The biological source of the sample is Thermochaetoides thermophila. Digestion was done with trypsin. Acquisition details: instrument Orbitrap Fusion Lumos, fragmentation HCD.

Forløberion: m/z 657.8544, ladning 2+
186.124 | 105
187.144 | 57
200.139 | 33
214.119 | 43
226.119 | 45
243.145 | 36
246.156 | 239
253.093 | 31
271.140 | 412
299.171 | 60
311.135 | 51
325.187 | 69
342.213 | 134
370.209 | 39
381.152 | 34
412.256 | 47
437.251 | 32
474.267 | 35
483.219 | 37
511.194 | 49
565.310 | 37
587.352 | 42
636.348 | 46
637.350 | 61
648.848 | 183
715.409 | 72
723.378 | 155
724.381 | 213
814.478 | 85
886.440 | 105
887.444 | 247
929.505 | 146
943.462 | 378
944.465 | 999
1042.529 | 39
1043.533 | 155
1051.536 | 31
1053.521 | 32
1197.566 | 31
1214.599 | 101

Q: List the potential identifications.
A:
1. EGAKDVQILDAR - 0.99

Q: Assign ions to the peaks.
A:
y2 246.16
y4 474.27
b5-H2O 483.22
y5 587.35
precursor-H2O 2+ 648.85
y6 715.41
y7 814.48
y8 929.51
b10-H2O 1051.54
Likely co-fragmented peptide: VGNVGYSAQYVR (2+), giving b3 271.14, b4 370.21, y3 437.25, y4 565.31, y5 636.35, y6 723.38, y7 886.44, y8 943.46, y9 1042.53